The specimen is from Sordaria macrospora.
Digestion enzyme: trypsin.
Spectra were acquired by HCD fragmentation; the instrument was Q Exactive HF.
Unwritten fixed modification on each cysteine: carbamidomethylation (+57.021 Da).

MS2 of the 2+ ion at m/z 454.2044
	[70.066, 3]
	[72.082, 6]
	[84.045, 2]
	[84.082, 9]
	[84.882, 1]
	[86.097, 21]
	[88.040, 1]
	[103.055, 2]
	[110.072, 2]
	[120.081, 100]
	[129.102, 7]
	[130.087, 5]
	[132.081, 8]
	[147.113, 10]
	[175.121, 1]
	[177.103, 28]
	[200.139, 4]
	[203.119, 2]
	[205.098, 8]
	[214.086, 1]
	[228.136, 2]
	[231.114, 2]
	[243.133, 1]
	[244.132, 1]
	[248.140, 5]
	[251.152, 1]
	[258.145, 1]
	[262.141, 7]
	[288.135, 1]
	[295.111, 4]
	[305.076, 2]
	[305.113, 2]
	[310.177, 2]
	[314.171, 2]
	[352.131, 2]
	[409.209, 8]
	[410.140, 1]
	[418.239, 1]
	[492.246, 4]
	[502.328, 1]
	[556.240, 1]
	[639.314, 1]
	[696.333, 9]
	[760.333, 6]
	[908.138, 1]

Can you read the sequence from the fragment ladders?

Precursor record: m/z 454.2044 | charge 2+ | neutral mass 906.394 Da.

y series, C-terminal end first, starting from the mass of water plus a proton (19.018):
y1 147.113: +128.095 = K
y2 262.141: +115.028 = D
y3 409.209: +147.068 = F
y4 556.240: +147.031 = M(+15.99)
y6 760.333: +204.093 = a gap, perhaps F + G
From the last y ion to the intact peptide (MH+): 147.07 = F

Partial sequence: F{204.093}M[+15.9949]FDK.

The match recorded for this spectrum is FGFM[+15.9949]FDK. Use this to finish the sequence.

GF weighs 204.090, for the gap of 204.093.
Calculated mass 906.395 Da; observed 906.394 Da.

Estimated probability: 99%
Peak identities:
imm(K-NH3): 84.082
imm(D): 88.040
imm(F): 120.081
y1-H2O: 129.102
y1-NH3: 130.087
y1: 147.113
a2: 177.103
b2: 205.098
y2-H2O: 244.132
y2: 262.141
FM[+15.9949] internal: 295.111
GFM[+15.9949] internal: 352.131
y3: 409.209
M[+15.9949]FD internal: 410.140
y4-CH4SO: 492.246
y4: 556.240
y5-CH4SO: 639.314
y6-CH4SO: 696.333
y6: 760.333